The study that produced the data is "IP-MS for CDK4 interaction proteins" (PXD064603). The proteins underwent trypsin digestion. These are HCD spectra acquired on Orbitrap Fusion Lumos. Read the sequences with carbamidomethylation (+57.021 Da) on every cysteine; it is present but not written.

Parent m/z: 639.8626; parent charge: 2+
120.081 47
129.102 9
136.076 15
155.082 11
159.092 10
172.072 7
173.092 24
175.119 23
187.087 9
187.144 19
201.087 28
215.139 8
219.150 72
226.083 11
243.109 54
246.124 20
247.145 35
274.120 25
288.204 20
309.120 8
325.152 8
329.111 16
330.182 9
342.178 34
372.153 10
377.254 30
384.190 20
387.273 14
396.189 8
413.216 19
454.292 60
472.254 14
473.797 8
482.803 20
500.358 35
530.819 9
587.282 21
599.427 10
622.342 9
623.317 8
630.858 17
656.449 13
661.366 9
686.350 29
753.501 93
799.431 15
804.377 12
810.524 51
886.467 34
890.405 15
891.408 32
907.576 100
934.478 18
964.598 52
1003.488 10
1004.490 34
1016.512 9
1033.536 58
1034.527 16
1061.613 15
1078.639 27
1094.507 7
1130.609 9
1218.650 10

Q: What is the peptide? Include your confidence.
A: AENGPGPGVLVLR
Probability correct: 99%

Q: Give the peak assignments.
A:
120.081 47 ?
129.102 9 ?
136.076 15 ?
155.082 11 internal GP
159.092 10 ?
172.072 7 internal NG
173.092 24 a2
175.119 23 y1
187.087 9 ?
187.144 19 ?
201.087 28 b2
215.139 8 ?
219.150 72 ?
226.083 11 ?
243.109 54 ?
246.124 20 ?
247.145 35 ?
274.120 25 ?
288.204 20 y2
309.120 8 ?
325.152 8 ?
329.111 16 ?
330.182 9 ?
342.178 34 ?
372.153 10 b4
377.254 30 y7^2+
384.190 20 ?
387.273 14 y3
396.189 8 ?
413.216 19 ?
454.292 60 y9^2+
472.254 14 ?
473.797 8 ?
482.803 20 y10^2+
500.358 35 y4
530.819 9 ?
587.282 21 ?
599.427 10 y5
622.342 9 ?
623.317 8 ?
630.858 17 precursor-18^2+
656.449 13 y6
661.366 9 ?
686.350 29 ?
753.501 93 y7
799.431 15 ?
804.377 12 ?
810.524 51 y8
886.467 34 ?
890.405 15 ?
891.408 32 ?
907.576 100 y9
934.478 18 ?
964.598 52 y10
1003.488 10 ?
1004.490 34 ?
1016.512 9 ?
1033.536 58 ?
1034.527 16 ?
1061.613 15 y11-17
1078.639 27 y11
1094.507 7 ?
1130.609 9 ?
1218.650 10 ?

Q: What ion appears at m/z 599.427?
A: The annotation at m/z 599.427 is y5, which stands for the last 5 residues (VLVLR), charge 1+.